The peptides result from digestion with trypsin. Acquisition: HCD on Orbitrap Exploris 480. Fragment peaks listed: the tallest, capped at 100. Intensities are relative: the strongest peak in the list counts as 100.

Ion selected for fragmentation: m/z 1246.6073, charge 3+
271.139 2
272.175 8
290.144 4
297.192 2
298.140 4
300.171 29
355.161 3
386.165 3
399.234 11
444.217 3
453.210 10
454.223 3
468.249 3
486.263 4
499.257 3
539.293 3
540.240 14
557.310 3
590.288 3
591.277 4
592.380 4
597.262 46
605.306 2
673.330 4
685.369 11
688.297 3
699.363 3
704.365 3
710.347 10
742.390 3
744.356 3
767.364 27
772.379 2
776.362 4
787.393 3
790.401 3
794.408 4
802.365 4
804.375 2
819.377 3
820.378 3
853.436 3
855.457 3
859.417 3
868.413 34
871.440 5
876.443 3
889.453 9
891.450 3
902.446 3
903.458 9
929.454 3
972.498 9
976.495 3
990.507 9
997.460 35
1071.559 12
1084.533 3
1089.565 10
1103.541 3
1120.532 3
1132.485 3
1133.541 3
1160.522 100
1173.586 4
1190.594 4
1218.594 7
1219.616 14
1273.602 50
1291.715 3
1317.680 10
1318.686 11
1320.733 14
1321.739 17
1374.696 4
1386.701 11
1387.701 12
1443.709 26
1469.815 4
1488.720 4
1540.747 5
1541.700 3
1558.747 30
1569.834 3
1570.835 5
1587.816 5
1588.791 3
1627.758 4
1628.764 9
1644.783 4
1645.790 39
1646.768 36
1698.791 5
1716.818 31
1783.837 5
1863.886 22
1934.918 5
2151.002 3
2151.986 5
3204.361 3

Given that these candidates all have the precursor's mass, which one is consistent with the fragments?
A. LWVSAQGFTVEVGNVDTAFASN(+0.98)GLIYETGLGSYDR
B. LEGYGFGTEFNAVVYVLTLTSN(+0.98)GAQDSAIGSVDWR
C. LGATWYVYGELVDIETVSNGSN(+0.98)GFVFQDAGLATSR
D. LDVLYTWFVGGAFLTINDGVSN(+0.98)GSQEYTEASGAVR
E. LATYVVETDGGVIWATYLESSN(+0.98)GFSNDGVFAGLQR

A - LWVSAQGFTVEVGNVDTAFASN(+0.98)GLIYETGLGSYDR.

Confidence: high, 99%
Ion assignments: {"271.139": "VGN internal", "272.175": "a2", "290.144": "y2", "300.171": "b2", "386.165": "GNVD internal", "399.234": "b3", "453.210": "y3", "486.263": "b4", "539.293": "b5-H2O", "540.240": "y4", "557.310": "b5", "597.262": "y5", "685.369": "b6", "710.347": "y6", "742.390": "b7", "767.364": "y7", "868.413": "y8", "871.440": "b8-H2O", "889.453": "b8", "972.498": "b9-H2O", "990.507": "b9", "997.460": "y9", "1071.559": "b10-H2O", "1089.565": "b10", "1160.522": "y10", "1218.594": "b11", "1273.602": "y11", "1317.680": "b12", "1318.686": "b12 13C", "1374.696": "b13", "1386.701": "y12", "1387.701": "y12 13C", "1443.709": "y13", "1488.720": "b14", "1540.747": "y14-H2O", "1541.700": "y14-NH3", "1558.747": "y14", "1569.834": "b15-H2O", "1570.835": "b15-H2O 13C", "1587.816": "b15", "1627.758": "y15-H2O", "1628.764": "y15-NH3", "1645.790": "y15", "1698.791": "y16-H2O", "1716.818": "y16", "1863.886": "y17", "1934.918": "y18", "2151.002": "y20"}